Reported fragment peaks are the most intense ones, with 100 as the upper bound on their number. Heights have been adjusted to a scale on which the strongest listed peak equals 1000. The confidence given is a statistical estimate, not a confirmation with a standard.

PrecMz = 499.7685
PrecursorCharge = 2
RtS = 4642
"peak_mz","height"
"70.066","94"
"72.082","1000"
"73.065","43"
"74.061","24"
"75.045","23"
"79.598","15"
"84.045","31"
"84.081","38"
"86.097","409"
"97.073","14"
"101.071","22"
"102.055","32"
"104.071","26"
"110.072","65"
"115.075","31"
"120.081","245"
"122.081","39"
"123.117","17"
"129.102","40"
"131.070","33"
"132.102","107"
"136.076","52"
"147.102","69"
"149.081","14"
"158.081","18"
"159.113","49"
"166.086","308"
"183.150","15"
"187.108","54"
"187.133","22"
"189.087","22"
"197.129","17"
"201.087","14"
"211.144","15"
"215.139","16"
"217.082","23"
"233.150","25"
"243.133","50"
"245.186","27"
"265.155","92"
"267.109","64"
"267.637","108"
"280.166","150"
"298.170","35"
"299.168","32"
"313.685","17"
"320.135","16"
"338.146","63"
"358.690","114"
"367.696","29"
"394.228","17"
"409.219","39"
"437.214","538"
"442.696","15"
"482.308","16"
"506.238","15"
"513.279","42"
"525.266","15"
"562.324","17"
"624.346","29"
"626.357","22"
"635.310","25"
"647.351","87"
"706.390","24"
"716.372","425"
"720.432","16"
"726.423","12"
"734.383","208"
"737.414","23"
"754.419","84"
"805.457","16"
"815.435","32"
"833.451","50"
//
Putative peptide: HEAVPLSVF (confident, 99%)
Molecular formula: C47H71N11O13 | Theoretical neutral mass: 997.5233 Da | Share of listed intensity explained: 76% | Bond coverage: 7 of 8 | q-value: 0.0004 | Organism: Homo sapiens | Measured neutral mass: 997.522 Da
Fragment annotation:
immonium P: 70.066
immonium V: 72.082
immonium E-H2O: 84.045
immonium L/I: 86.097
immonium E: 102.055
immonium H: 110.072
immonium F: 120.081
internal SV-CO: 159.113
y(1): 166.086
internal PL-CO: 183.150
internal SV: 187.108
internal VP: 197.129
internal EA: 201.087
internal PL: 211.144
y(2): 265.155
b(2): 267.109
b(5)^2+: 267.637
b(3)-H2O: 320.135
b(3): 338.146
b(7)-H2O^2+: 358.690
b(7)^2+: 367.696
a(4): 409.219
b(4): 437.214
y(5): 562.324
b(6): 647.351
a(7): 706.390
b(7)-H2O: 716.372
b(7): 734.383
a(8): 805.457
b(8)-H2O: 815.435
b(8): 833.451

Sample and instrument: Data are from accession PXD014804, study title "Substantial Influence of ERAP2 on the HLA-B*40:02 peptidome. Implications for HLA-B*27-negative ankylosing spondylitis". The sample was sourced from Homo sapiens. The analysis was done without digesting the sample with a protease. MS/MS on Q Exactive, fragmentation by HCD.